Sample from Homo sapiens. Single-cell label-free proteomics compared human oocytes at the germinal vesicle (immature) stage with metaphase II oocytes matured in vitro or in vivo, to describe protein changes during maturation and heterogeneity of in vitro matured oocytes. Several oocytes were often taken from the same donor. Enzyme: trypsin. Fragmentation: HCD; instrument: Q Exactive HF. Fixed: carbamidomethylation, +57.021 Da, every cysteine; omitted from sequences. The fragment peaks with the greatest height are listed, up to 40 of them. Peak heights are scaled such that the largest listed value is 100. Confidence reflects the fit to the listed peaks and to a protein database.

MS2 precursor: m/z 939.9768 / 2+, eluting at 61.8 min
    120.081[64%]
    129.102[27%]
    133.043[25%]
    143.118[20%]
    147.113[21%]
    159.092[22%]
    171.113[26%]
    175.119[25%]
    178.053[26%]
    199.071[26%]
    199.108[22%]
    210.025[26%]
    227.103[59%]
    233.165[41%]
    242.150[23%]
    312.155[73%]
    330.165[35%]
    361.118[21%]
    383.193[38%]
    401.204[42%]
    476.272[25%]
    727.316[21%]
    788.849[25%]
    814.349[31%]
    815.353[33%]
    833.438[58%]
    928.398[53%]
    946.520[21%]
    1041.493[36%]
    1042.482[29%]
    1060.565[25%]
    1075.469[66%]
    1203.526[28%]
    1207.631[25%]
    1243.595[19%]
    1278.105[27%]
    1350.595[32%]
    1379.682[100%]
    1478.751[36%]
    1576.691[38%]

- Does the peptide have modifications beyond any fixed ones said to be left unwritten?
  No, none to report.

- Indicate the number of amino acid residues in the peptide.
  It contains 18 residues.

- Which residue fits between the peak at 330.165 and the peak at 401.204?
  Subtraction gives 71.039, which matches the residue mass of alanine (A) (71.037).

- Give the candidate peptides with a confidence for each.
  ESLAVGDFNLGSNVSLEK
Confidence in the match: 99%

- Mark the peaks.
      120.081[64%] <F immonium>
    129.102[27%] <y1-H2O+>
    133.043[25%] <n/a>
    143.118[20%] <AV-CO internal>
    147.113[21%] <y1+>
    159.092[22%] <n/a>
    171.113[26%] <AV internal>
    175.119[25%] <n/a>
    178.053[26%] <n/a>
    199.071[26%] <b2-H2O+>
    199.108[22%] <n/a>
    210.025[26%] <n/a>
    227.103[59%] <n/a>
    233.165[41%] <n/a>
    242.150[23%] <n/a>
    312.155[73%] <b3-H2O+>
    330.165[35%] <b3+>
    361.118[21%] <n/a>
    383.193[38%] <b4-H2O+>
    401.204[42%] <b4+>
    476.272[25%] <y4+>
    727.316[21%] <n/a>
    788.849[25%] <n/a>
    814.349[31%] <n/a>
    815.353[33%] <n/a>
    833.438[58%] <y8+>
    928.398[53%] <n/a>
    946.520[21%] <y9+>
    1041.493[36%] <n/a>
    1042.482[29%] <n/a>
    1060.565[25%] <y10+>
    1075.469[66%] <n/a>
    1203.526[28%] <n/a>
    1207.631[25%] <y11+>
    1243.595[19%] <n/a>
    1278.105[27%] <n/a>
    1350.595[32%] <n/a>
    1379.682[100%] <y13+>
    1478.751[36%] <y14+>
    1576.691[38%] <n/a>

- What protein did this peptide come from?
  Serine/threonine-protein kinase 31 (STK31, Q9BXU1), residues 282 to 299.

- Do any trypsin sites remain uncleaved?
  No missed cleavages.

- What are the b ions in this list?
  b3 and b4.

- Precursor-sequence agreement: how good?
  The m/z should be 939.9758 in theory, so the error is +1.1 ppm.